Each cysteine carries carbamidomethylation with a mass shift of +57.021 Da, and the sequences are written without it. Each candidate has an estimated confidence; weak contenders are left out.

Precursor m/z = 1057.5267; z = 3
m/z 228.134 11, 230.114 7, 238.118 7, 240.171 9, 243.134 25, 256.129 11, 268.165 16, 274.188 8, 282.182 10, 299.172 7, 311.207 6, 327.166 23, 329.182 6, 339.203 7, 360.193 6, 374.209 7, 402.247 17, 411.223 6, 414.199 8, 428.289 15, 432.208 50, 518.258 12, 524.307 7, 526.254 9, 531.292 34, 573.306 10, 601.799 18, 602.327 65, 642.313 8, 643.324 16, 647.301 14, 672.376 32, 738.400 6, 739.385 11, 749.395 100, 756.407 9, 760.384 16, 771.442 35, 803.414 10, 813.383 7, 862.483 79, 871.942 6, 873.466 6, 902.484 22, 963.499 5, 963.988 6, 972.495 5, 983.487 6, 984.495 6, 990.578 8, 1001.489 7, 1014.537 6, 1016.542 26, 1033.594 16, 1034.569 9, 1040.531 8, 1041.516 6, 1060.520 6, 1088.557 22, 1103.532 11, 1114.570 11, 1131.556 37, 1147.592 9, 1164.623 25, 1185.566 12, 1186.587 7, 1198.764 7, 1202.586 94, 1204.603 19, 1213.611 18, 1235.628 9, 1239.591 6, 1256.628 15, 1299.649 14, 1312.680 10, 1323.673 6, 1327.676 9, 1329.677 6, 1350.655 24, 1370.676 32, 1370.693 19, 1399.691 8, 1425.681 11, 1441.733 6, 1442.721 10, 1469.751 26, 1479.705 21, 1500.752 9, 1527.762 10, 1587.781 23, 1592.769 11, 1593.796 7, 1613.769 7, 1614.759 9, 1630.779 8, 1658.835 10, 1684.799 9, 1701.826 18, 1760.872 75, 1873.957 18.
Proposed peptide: VPYIAQVMNDAPAVASTDYMK(carb)LFAEQVR, high
Modifications: carbamylation on K21; Formula: C141H220N36O43S2; Precursor mass error: +0.2 ppm; Matched intensity: 52%; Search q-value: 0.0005; Neutral mass: 3169.558 Da
Labelled peaks: int. QV (228.13); int. PAV (268.17); y(2) (274.19); int. AQV (299.17); int. AVAS (329.18); int. APAV (339.20); b(3) (360.19); int. PYI (374.21); y(3) (402.25); y(4) (531.29); int. PYIAQ (573.31); y(5) (602.33); b(6) (672.38); y(6) (749.40); b(7) (771.44); y(7) (862.48); b(8) (902.48); b(9) (1016.54); y(8) (1033.59); b(10) (1131.56); y(9)-NH3 (1147.59); y(9) (1164.62); b(11)-NH3 (1185.57); b(11) (1202.59); b(12) (1299.65); y(10) (1327.68); b(13) (1370.68); y(11)-NH3 (1425.68); y(11) (1442.72); b(14) (1469.75); y(27)-NH3++ (1527.76); y(13)-NH3 (1613.77); y(13)-NH3 isotope (1614.76); y(13) (1630.78); y(14)-NH3 (1684.80); y(14) (1701.83)

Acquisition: The origin of the sample is Enterobacter cloacae. Recorded for this sample: strain: ATCC 23355; material: cell lysate; extract: streptavidin enrichment of click-labelled proteins. The enzyme used for digestion was trypsin. Run on Q Exactive Plus. Where isotope peaks gave a fragment's charge, it was converted to its singly charged m/z.